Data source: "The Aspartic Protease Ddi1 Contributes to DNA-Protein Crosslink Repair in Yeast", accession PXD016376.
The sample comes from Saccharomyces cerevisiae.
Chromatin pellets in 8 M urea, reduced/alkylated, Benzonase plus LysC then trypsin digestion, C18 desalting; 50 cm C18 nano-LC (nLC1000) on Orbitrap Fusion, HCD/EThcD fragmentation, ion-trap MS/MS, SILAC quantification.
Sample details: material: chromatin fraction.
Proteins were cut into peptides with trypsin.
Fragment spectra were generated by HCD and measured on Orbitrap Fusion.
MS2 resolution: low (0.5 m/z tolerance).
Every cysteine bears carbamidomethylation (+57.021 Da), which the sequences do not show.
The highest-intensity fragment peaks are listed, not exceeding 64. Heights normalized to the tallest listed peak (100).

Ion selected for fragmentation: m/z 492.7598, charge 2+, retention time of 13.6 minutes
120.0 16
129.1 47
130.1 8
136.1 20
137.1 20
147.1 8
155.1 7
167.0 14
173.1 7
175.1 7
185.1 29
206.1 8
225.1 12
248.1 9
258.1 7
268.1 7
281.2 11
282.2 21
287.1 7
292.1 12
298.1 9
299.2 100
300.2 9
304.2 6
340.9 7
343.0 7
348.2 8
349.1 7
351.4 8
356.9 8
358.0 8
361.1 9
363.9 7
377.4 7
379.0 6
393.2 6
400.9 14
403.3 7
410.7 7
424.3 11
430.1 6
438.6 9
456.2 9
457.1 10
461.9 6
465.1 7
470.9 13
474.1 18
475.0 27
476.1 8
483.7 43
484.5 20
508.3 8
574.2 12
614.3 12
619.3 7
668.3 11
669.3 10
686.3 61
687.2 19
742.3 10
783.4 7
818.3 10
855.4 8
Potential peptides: {"R[+10.0083]GVTFDNR[+10.0083]": "98%"}
Chemical formula: C28[13C]12H65N7[15N]8O13
Precursor error: -0.1 ppm
Explained intensity: 38%
Backbone bonds with an ion: 4 of 7
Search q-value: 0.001
Taxon: Saccharomyces cerevisiae
Fragment ions:
120.0 16 immonium F
129.1 47 ?
130.1 8 ?
136.1 20 ?
137.1 20 ?
147.1 8 ?
155.1 7 ?
167.0 14 y1-H2O
173.1 7 ?
175.1 7 ?
185.1 29 y1
206.1 8 b2-H2O
225.1 12 ?
248.1 9 ?
258.1 7 ?
268.1 7 ?
281.2 11 ?
282.2 21 ?
287.1 7 ?
292.1 12 ?
298.1 9 ?
299.2 100 y2
300.2 9 ?
304.2 6 ?
340.9 7 ?
343.0 7 ?
348.2 8 ?
349.1 7 ?
351.4 8 ?
356.9 8 ?
358.0 8 ?
361.1 9 ?
363.9 7 ?
377.4 7 ?
379.0 6 ?
393.2 6 ?
400.9 14 ?
403.3 7 ?
410.7 7 ?
424.3 11 b4
430.1 6 ?
438.6 9 ?
456.2 9 ?
457.1 10 ?
461.9 6 ?
465.1 7 ?
470.9 13 ?
474.1 18 ?
475.0 27 ?
476.1 8 ?
483.7 43 prec-H2O++
484.5 20 ?
508.3 8 ?
574.2 12 ?
614.3 12 ?
619.3 7 ?
668.3 11 b6-H2O
669.3 10 ?
686.3 61 b6
687.2 19 b6 isotope
742.3 10 ?
783.4 7 b7-NH3
818.3 10 y7
855.4 8 ?